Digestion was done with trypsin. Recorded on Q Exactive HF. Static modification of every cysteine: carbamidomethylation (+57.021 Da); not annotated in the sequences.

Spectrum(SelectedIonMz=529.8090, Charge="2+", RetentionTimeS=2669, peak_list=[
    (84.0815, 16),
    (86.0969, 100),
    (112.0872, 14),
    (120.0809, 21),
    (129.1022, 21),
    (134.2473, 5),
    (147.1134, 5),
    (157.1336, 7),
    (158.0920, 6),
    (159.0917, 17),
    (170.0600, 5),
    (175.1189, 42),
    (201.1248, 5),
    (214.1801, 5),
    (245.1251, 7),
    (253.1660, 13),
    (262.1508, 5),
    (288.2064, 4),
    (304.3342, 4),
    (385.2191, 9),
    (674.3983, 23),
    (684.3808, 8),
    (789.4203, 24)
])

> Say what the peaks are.
175.1189 = y(1) | 262.1508 = y(2) | 674.3983 = y(5) | 789.4203 = y(6) | 385.2191 = b(3) | 684.3808 = b(5) | 158.0920 = y(1)-NH3 | 245.1251 = y(2)-NH3 | 253.1660 = b(2)-NH3 | 201.1248 = IS internal | 86.0969 = imm. L/I | 112.0872 = imm. R-NH3 | 159.0917 = imm. W

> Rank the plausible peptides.
LRDWLISR
Chance of being right: 0.99

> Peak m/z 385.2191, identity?
The peak at m/z 385.2191 comes from b(3), that is, the first 3 residues (LRD), charge 1+.

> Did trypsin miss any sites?
Missed sites: 1, after R2.